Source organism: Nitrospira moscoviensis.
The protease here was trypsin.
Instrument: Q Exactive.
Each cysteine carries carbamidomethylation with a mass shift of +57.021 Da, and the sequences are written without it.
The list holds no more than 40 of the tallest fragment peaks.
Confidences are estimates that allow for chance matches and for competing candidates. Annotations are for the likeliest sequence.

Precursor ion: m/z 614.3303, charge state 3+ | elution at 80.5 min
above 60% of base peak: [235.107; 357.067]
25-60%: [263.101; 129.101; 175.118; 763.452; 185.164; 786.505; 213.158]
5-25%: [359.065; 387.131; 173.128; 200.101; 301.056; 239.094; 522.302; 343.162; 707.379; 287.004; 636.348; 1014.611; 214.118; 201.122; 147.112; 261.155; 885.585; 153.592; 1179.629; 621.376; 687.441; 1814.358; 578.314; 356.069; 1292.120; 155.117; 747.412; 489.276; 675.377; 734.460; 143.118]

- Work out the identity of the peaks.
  {"y1+ +R": 175.118, "y4+ +VFT": 522.302, "y5+ +V": 621.376, "y6+ +L": 734.460, "y10+": 1179.629, "y12++ +GL": 675.377, "y14++ +GS": 747.412, "b2+ +LS": 201.122, "a2+": 173.128}

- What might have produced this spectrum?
  LSFGSGLSDKDLVVFTR (0.99)

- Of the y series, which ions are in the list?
  y1, y4, y5, y6, y10, y12 and y14.

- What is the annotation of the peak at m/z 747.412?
  Identity of m/z 747.412: y14++ - the last 14 residues (GSGLSDKDLVVFTR), charge 2+.

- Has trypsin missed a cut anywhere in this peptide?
  The number of missed sites is 1: after K10.

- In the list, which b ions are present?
  b2.